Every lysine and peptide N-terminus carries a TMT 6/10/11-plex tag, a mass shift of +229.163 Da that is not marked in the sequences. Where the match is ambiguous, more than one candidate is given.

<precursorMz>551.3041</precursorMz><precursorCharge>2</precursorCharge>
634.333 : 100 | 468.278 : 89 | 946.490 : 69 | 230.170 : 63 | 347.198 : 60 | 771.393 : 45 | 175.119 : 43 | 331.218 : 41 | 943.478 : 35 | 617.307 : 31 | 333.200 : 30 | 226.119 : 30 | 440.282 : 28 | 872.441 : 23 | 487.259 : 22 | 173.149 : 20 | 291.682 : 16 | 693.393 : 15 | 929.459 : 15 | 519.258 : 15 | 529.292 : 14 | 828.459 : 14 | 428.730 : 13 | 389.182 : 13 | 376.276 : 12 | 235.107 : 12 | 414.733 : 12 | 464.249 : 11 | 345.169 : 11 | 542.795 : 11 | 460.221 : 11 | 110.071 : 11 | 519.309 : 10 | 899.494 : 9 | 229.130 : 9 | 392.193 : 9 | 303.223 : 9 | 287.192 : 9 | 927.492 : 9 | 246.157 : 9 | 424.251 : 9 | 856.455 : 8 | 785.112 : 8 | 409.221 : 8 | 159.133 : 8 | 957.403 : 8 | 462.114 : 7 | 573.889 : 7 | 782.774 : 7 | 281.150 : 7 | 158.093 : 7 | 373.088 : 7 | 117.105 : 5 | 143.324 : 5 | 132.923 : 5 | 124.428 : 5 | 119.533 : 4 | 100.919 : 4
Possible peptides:
1) THPQYAR (confidence 90%)
Formula: C46[13C]4H77N14[15N]O13
Theoretical neutral mass: 1100.5930 Da
Error: +0.6 ppm
Protein: hexokinase (HK1, A0A8C0PYV8)
Location: 501-507
Protein's organism: Canis lupus
Measured neutral mass: 1100.594 Da
Residues the ladder does not order: P3-Q4
Annotated peaks: 634.333 y5, 468.278 b2, 230.170 whole tag, 347.198 b4(2+), 771.393 y6, 175.119 y1, 331.218 b1, 617.307 y5-17, 226.119 internal PQ, 440.282 a2, 693.393 b4, 828.459 a5, 428.730 b5(2+), 389.182 internal PQY, 235.107 internal YA, 464.249 b6(2+), 542.795 prec-17(2+), 460.221 internal PQYA, 110.071 H immonium, 899.494 a6, 229.130 y2-17, 392.193 y3-17, 303.223 a1, 927.492 b6, 246.157 y2, 856.455 b5, 409.221 y3, 158.093 y1-17

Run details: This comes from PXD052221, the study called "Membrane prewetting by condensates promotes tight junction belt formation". The biological source of the sample is Canis lupus familiaris. Recorded for this sample: strain: MDCK-II. Enzyme used for proteolysis: trypsin. Data were collected on Orbitrap Fusion Lumos.